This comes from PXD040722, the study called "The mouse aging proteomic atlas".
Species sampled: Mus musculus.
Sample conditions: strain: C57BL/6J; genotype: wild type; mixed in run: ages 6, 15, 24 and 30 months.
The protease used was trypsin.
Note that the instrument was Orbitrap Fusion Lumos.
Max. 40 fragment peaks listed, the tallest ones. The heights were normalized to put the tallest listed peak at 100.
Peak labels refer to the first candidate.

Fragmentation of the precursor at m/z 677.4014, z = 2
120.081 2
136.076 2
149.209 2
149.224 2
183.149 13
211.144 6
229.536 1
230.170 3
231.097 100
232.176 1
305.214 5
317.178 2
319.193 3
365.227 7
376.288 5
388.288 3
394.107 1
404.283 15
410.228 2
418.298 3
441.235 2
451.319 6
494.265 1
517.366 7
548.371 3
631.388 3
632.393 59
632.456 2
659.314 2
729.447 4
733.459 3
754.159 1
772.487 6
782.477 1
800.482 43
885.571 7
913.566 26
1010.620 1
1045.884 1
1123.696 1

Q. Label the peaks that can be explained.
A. 231.097 [y2+], 632.393 [b3+], 800.482 [b5+], 913.566 [b6+], 404.283 [b1+], 183.149 [internal IP-CO], 885.571 [a6+], 517.366 [b2+], 772.487 [a5+], 211.144 [internal IP], 305.214 [tag ion], 376.288 [a1+], 729.447 [b4+], 441.235 [y4+], 1010.620 [b7+], 1123.696 [b8+], 782.477 [b5-H2O+]

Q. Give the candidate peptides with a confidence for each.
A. [TMTpro]-VLDPAIPIPD, very strong

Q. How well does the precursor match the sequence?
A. The calculated m/z equals 677.4011; accordingly, the error equals +0.5 ppm.

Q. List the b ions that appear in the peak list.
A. b1, b2, b3, b4, b5, b6, b7 and b8.

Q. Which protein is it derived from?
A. Laminin subunit beta-2 (Lamb2, Q61292), residues 224 to 233.

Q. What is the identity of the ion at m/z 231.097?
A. m/z 231.097 is due to y2+, that is, the last 2 residues (PD), charge 1+.